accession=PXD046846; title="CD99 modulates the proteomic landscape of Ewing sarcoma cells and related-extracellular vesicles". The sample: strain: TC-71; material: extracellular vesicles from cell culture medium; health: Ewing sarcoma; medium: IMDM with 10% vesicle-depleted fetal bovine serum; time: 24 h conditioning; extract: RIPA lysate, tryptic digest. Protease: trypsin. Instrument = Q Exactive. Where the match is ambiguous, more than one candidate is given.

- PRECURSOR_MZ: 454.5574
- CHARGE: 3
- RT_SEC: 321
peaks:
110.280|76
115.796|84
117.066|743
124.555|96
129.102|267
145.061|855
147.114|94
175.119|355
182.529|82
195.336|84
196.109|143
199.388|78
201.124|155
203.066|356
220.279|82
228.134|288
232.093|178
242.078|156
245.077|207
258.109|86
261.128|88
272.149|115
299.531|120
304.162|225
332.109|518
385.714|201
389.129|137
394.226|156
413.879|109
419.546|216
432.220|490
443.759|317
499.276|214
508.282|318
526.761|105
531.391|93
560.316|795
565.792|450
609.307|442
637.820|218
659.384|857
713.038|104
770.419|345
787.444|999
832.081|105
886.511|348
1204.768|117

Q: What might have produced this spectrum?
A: SGSDEVQVKQER
Est. probability: 90%

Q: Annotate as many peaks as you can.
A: {"y6+": 787.444, "y5+": 659.384, "b2+": 145.061, "y4+": 560.316, "a2+": 117.066, "int(SDE)": 332.109, "y3+": 432.220, "y9++": 565.792, "y10++": 609.307, "int(SD)": 203.066, "y1+": 175.119, "y7+": 886.511, "y6-NH3+": 770.419, "y8++": 508.282, "y7++": 443.759, "int(VQ)": 228.134, "y2+": 304.162, "y11++": 637.820, "y8-H2O++": 499.276, "int(DE)": 245.077, "y6-NH3++": 385.714, "b3+": 232.093, "y6++": 394.226, "int(GSDE)": 389.129, "y4-NH3++": 272.149, "int(QE)": 258.109}

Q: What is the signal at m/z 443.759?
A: The annotation at m/z 443.759 is y7++, which stands for the last 7 residues (VQVKQER), charge 2+.